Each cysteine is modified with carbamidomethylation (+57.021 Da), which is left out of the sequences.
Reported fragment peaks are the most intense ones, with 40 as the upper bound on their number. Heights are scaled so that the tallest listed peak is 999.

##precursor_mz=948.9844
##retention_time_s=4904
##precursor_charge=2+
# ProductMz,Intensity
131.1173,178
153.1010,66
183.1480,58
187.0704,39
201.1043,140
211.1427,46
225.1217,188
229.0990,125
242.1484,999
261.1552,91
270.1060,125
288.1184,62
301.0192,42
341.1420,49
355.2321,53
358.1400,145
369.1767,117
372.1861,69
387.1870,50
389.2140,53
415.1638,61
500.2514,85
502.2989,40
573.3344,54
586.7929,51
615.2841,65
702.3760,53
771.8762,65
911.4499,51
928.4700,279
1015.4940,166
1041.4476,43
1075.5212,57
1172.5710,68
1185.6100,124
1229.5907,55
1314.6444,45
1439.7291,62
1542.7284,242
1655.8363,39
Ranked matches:
* LQIPMEGLSPEEALQNK (prob. 0.99)
Modified residues: none
Backbone bonds with an ion: 11 of 16
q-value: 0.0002
Protein: Putative RNA polymerase sigma-E factor (Sigma-24) (NITMOv2_4588, A0A0K2GJ48)
Protein positions: 114-130
Protein's organism: Nitrospira moscoviensis
Observed mass: 1895.954 Da
Explained peaks:
  242.1484 b2
  928.4700 y8
  1542.7284 y14
  225.1217 b2-NH3
  1015.4940 y9
  358.1400 int PME
  201.1043 int PM-CO
  229.0990 int PM
  1185.6100 y11
  261.1552 y2
  372.1861 y3-NH3
  771.8762 y14²⁺
  415.1638 int PMEG
  183.1480 int IP-CO
  573.3344 y5
  355.2321 b3
  702.3760 y6
  389.2140 y3
  911.4499 y8-NH3
  387.1870 int EGLS
  211.1427 int IP
  1314.6444 y12
  502.2989 y4
  1655.8363 y15
  187.0704 int EG

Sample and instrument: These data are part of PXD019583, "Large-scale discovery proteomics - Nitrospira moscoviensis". The analysed material came from Nitrospira moscoviensis. Soluble proteins: bead/sonication lysis, TCA precipitation, urea, DTT/IAM, trypsin, high pH RP fractionation (8 fractions). Membranes: French press, ultracentrifugation, DDM solubilisation, LysC/trypsin/chymotrypsin digests, Oasis HLB. Nano-LC DDA on Q Exactive Plus, duplicate injections. The sample: run type: fraction series; strain: M-1; genome: NZ_CP011801.1; material: cells; medium: NOB mineral salts medium with nitrite; setting: membrane bioreactor, steady state; extract: soluble protein fraction, high pH reversed-phase fractionated; fraction: high pH fraction 5. The protein sample was treated with trypsin for digestion.